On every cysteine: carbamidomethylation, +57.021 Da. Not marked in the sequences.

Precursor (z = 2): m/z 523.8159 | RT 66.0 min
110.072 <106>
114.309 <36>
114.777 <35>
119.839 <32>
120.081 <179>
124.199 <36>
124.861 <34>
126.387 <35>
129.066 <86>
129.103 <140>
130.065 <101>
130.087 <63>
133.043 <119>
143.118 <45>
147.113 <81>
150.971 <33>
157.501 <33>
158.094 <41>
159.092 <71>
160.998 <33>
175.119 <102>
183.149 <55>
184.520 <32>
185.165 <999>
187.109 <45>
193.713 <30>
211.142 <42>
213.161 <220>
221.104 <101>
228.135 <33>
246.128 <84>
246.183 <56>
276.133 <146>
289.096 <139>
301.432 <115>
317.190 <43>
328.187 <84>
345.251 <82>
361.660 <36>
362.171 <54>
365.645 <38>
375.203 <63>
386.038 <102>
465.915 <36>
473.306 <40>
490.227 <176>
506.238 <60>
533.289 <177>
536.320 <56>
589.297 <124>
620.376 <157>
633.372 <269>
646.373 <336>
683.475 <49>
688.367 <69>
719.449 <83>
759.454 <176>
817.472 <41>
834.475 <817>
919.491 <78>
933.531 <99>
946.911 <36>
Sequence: LVDVFQVVK (0.99)
Mods: none
Monoisotopic mass: 1045.6172 Da
Mass error: +0.1 ppm
Share of listed intensity explained: 49%
Cleavages seen: 8 of 8
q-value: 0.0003
Source protein: Receptor-type tyrosine-protein phosphatase C isoform X1 (ptprc, A0AC58II58)
Location: 1404-1412
Measured neutral mass: 1045.617 Da
Fragment annotation:
- 120.081: immonium F
- 129.103: y1-H2O
- 130.087: y1-NH3
- 147.113: y1
- 185.165: a2
- 213.161: b2
- 228.135: internal QV
- 246.183: y2
- 276.133: internal FQ
- 328.187: b3
- 345.251: y3
- 362.171: internal DVF
- 375.203: internal VFQ
- 473.306: y4
- 620.376: y5
- 719.449: y6
- 834.475: y7
- 933.531: y8

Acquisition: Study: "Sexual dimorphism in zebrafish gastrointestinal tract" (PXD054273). The material is from Danio rerio. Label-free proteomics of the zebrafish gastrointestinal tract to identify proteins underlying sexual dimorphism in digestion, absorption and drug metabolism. Sample conditions: material: gastrointestinal tract. Digestion: trypsin. Spectra were recorded on Q Exactive HF using HCD fragmentation.